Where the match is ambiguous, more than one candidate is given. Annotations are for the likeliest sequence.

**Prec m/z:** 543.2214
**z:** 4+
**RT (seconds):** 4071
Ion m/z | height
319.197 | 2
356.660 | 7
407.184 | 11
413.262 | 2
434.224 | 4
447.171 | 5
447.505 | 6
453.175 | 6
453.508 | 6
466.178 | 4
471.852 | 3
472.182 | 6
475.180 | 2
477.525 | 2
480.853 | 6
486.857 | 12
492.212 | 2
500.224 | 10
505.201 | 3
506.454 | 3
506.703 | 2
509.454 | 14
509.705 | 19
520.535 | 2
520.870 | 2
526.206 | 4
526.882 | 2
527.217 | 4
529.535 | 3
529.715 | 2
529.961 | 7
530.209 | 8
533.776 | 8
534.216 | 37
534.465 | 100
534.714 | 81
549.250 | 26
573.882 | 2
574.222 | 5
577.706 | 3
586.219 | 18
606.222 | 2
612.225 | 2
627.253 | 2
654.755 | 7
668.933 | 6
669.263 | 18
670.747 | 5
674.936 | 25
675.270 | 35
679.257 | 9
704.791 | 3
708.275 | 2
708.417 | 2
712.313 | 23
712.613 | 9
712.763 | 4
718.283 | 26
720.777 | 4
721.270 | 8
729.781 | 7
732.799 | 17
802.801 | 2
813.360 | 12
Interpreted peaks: 319.20 (y3), 356.66 (y6^2+), 407.18 (y7^2+), 434.22 (y4), 500.22 (y8^2+), 549.25 (y5), 574.22 (b5-H2O), 654.76 (y11^2+), 712.31 (y6), 732.80 (y13^2+), 813.36 (y7)
Interpretation: QYANDNGVDGVWTYDDATK with a calcium ion in place of two protons (+37.947 Da) (unlocalised) (confidence 0.40)

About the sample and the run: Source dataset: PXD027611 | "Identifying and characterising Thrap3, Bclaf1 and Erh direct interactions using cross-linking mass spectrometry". This sample is of Mus musculus origin. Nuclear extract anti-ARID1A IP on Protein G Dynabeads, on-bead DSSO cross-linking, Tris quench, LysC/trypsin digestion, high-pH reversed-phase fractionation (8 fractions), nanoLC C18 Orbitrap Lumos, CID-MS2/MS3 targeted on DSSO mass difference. Sample conditions: strain: mouse embryonic stem cells; material: nuclear extract; treatment: DSSO cross-linking; extract: anti-ARID1A immunoprecipitation, high-pH reversed-phase fractionated. Protease: trypsin. Instrument = Orbitrap Fusion Lumos; fragmentation = CID.